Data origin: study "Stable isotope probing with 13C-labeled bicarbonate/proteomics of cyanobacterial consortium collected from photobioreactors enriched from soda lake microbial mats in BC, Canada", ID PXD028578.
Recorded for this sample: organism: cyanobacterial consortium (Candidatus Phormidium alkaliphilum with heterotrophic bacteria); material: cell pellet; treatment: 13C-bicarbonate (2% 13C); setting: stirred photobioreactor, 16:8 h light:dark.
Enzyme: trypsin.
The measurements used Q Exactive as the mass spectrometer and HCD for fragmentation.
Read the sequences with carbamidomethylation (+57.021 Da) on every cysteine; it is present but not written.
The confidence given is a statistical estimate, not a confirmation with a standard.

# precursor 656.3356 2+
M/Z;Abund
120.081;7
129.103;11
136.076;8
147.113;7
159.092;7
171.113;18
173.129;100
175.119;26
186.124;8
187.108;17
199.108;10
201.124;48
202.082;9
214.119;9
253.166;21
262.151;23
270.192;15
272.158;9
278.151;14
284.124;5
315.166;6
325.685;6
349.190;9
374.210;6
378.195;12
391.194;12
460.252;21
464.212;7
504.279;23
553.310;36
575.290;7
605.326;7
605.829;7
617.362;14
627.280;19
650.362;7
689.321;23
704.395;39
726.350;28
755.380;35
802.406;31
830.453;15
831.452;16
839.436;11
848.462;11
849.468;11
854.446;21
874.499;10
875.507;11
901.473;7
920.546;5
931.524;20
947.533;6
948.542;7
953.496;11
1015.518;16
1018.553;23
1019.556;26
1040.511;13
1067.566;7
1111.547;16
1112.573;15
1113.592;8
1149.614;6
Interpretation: SLASNIVYDAMK 99%
PTMs: none; Molecular formula: C57H94N14O19S; Monoisotopic mass: 1310.6540 Da; Precursor mass error: +2.0 ppm; Bond coverage: 9 of 11; Measured neutral mass: 1310.657 Da
Fragment annotation:
129.103 → y_1-H2O+
136.076 → imm(Y)
147.113 → y_1+
173.129 → a_2+
201.124 → b_2+
272.158 → b_3+
278.151 → y_2+
315.166 → internal-SNI
349.190 → y_3+
464.212 → y_4+
627.280 → y_5+
726.350 → y_6+
839.436 → y_7+
848.462 → b_8+
849.468 → b_8+ M+1
1040.511 → y_9+
1111.547 → y_10+
Probable second peptide in the scan: LRGNAQDVVNVINDIGDR/3 at m/z 656.68, with y_1+ 175.119, b_2+ 270.192, y_4+ 460.252, y_6+ 689.321, b_7+ 755.380, y_7+ 802.406, b_8+ 854.446, y_8+ 901.473, y_9+ 1015.518, b_10+ 1067.566